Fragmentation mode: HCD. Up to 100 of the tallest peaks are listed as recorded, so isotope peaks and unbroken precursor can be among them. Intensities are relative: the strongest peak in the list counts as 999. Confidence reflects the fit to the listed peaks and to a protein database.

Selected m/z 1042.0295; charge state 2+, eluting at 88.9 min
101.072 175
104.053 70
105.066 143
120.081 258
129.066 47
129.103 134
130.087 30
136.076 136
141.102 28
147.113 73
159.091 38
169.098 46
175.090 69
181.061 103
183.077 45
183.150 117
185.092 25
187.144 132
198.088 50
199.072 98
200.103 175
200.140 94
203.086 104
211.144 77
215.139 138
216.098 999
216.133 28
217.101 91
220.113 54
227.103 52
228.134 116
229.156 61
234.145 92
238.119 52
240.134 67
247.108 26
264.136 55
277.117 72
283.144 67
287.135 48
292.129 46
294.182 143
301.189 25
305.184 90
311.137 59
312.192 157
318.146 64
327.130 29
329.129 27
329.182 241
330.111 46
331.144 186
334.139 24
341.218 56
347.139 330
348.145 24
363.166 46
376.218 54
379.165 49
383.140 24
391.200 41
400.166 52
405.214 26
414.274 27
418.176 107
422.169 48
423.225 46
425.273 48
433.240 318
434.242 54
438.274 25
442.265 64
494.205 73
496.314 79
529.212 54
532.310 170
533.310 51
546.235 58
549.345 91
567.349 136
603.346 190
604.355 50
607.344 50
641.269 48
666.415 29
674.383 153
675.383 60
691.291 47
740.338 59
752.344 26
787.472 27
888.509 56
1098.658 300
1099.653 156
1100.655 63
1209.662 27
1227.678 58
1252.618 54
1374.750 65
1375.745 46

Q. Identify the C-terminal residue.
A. K (lysine).

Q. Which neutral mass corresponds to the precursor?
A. Take the m/z, subtract 1.00728, multiply what remains by 2, and you get 2082.044 Da.

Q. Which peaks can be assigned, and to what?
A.
- 101.072: Q immonium
- 104.053: M immonium
- 120.081: F immonium
- 129.066: int GA
- 129.103: y1-H2O+
- 130.087: y1-NH3+
- 136.076: Y immonium
- 147.113: y1+
- 175.090: int MA-CO
- 183.150: int PL-CO
- 187.144: int LT-CO
- 198.088: b2-H2O+
- 199.072: b2-NH3+
- 200.103: int AQ
- 203.086: int MA
- 211.144: int PL
- 215.139: int LT
- 216.098: b2+
- 216.133: y2-H2O+
- 217.101: b2+ M+1
- 227.103: int EP
- 228.134: int AVG
- 234.145: y2+
- 264.136: int QY-CO
- 277.117: int FE
- 283.144: int YF-CO
- 287.135: int GAAS
- 292.129: int QY
- 294.182: int PLT-H2O
- 305.184: y3+
- 311.137: int YF
- 312.192: int PLT
- 329.129: b3-H2O+
- 330.111: b3-NH3+
- 331.144: int QMA
- 347.139: b3+
- 348.145: b3+ M+1
- 363.166: int AQY
- 376.218: y4+
- 400.166: b4-H2O+
- 418.176: b4+
- 425.273: int PLTL
- 433.240: y5+
- 434.242: y5+ M+1
- 494.205: int MAQY
- 496.314: int PLTLA
- 529.212: b5-NH3+
- 532.310: y6+
- 533.310: y6+ M+1
- 546.235: b5+
- 567.349: int PLTLAA
- 603.346: y7+
- 604.355: y7+ M+1
- 674.383: y8+
- 675.383: y8+ M+1
- 691.291: b6-H2O+
- 787.472: y9+
- 888.509: y10+
- 1098.658: y12+
- 1099.653: y12+ M+1
- 1100.655: y12+ M+2
- 1374.750: y14+
- 1375.745: y14+ M+1

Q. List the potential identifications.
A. {"SQMAQYFEPLTLAAVGAASK": "99%"}

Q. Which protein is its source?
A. Talin-1 (TLN1, Q9Y490), residues 1732 to 1751.